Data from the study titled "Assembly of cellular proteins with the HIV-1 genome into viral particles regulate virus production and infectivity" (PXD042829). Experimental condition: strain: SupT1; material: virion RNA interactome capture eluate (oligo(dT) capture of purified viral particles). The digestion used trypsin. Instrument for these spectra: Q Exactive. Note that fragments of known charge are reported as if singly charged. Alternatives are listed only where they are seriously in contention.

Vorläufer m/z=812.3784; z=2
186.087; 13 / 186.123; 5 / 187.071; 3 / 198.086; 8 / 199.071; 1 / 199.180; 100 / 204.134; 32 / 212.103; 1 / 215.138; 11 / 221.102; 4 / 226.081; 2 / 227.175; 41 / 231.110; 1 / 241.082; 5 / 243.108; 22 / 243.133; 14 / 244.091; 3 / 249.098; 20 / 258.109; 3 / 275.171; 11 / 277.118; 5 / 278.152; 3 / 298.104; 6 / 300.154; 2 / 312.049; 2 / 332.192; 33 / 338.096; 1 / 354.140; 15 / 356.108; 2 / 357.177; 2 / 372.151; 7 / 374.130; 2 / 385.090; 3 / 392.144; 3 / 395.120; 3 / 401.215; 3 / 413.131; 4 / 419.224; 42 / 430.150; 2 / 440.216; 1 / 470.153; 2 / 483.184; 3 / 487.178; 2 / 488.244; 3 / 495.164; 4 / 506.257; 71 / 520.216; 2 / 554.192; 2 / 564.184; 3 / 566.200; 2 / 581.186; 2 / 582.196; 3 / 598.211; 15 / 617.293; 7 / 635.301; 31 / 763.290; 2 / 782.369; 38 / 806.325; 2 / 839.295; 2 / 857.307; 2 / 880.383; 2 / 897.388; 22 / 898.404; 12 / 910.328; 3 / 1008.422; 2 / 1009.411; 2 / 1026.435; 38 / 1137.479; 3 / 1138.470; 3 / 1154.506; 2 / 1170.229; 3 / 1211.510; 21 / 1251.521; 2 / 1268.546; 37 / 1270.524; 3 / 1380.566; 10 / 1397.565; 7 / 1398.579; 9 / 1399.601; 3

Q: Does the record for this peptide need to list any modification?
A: No modifications to list.

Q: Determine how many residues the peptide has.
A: Peptide length = 16 residues.

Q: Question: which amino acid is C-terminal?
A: Lysine, K.

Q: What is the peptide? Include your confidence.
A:
1) LLEGGQEDFESSGAGK, probability 99%

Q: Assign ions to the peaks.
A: 186.087 [int GQ], 186.123 [y2-H2O], 187.071 [int EG], 199.180 [a2], 204.134 [y2], 215.138 [int LE-CO], 226.081 [int EGG-H2O], 227.175 [b2], 243.108 [int GGQ], 243.133 [int LE], 244.091 [int EGG], 258.109 [int QE], 275.171 [y3], 277.118 [int FE], 300.154 [int LEG], 332.192 [y4], 357.177 [int LEGG], 372.151 [int EGGQ], 392.144 [int EDF], 401.215 [y5-H2O], 419.224 [y5], 488.244 [y6-H2O], 506.257 [y6], 617.293 [y7-H2O], 635.301 [y7], 782.369 [y8], 897.388 [y9], 1008.422 [y10-H2O], 1009.411 [y10-NH3], 1026.435 [y10], 1137.479 [y11-NH3], 1154.506 [y11], 1211.510 [y12], 1251.521 [y13-NH3], 1268.546 [y13], 1380.566 [y14-NH3], 1397.565 [y14], 1398.579 [y14 13C]

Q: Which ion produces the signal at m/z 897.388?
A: m/z 897.388 is labelled y9, which refers to the last 9 residues (DFESSGAGK), charge 1+.

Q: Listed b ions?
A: b2.

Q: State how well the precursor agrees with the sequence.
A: The calculated m/z comes out at 812.3785, for an error of -0.1 ppm.

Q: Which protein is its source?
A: Keratin, type I cytoskeletal 9 (KRT9, P35527), residues 457 to 472.